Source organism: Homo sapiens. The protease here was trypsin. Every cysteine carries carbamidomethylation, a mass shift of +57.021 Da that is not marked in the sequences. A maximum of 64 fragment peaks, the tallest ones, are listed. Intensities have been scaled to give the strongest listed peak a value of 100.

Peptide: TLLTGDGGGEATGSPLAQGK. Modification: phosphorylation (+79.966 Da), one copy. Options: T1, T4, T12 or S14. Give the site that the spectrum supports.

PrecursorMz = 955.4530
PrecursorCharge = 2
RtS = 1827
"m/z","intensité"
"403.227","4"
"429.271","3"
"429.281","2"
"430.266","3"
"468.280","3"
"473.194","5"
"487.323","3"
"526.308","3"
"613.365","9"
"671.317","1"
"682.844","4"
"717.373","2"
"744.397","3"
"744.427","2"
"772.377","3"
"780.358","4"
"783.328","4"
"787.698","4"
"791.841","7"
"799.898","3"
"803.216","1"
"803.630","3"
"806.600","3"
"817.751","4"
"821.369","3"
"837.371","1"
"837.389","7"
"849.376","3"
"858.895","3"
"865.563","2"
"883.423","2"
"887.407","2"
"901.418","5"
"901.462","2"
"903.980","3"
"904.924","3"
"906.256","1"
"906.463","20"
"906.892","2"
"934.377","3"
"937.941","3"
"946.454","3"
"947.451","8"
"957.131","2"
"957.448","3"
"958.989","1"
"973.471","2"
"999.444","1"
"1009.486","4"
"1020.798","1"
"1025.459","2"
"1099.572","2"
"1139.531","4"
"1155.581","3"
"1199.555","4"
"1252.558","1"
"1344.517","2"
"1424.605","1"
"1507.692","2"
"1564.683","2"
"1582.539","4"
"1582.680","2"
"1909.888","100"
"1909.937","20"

A modification at S14 accounts for y7 at 780.358 and y8 at 837.389, whereas one at T12 does not. y8 at 837.389, b10 at 901.418 and y10 at 1009.486 can be matched with the modification on S14, but not with it on T4. Localization to S14 is in line with y17²⁺ at 791.841, y8 at 837.389 and b10 at 901.418; localization to T1 is not. The peptide is TLLTGDGGGEATGS(+79.97)PLAQGK, with the modification on S14.

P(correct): 0.99
Peaks accounted for:
ion	m/z
prec	1909.888
prec-H3PO4²⁺	906.463
y6	613.365
y8	837.389
y17²⁺	791.841
b10	901.418
b14-H3PO4	1199.555
y17-NH3²⁺	783.328
y10	1009.486
y7	780.358
y4	403.227
b4	429.271
b5-H2O	468.280
y19²⁺	904.924
b9	772.377
prec-H2O²⁺	946.454
y17-H2O	1564.683
b16	1507.692
y17	1582.680
b10-H2O	883.423
y13	1252.558
y15	1424.605